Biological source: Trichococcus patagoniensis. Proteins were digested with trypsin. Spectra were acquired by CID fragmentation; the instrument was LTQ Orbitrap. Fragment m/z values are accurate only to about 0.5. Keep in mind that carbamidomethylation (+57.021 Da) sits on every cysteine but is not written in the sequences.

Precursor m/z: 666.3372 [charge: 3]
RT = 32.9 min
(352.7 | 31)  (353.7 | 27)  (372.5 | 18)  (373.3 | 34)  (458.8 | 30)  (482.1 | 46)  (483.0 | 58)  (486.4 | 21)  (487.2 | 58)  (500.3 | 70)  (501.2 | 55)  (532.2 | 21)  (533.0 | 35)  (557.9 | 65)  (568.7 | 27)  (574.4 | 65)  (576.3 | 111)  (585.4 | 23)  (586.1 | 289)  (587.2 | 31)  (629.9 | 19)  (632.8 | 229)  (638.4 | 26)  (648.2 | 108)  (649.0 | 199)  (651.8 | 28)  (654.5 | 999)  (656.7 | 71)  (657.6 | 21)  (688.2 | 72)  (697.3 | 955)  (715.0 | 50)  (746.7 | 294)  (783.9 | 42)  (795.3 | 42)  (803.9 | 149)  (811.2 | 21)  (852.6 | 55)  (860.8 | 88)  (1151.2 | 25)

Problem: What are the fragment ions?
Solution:
487.2 b4-H2O+
500.3 y4-NH3+
574.4 y5+
576.3 y10++ or a5+
586.1 b5-H2O+
632.8 y11++
697.3 y12++
746.7 y13++
803.9 y14++

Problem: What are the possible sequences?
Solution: {"EFNNVELGEYEVGKEIK": "very high, 99%"}

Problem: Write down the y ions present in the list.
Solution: y5, y11, y12, y13 and y14.

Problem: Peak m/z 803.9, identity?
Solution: The ion observed at m/z 803.9 is y14++. It represents the last 14 residues (NVELGEYEVGKEIK), charge 2+.

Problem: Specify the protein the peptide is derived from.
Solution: Large ribosomal subunit protein uL3 (rplC, A0A2T5IPA3), residues 82 to 98.

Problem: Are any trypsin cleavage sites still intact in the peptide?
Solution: 1 (after K14).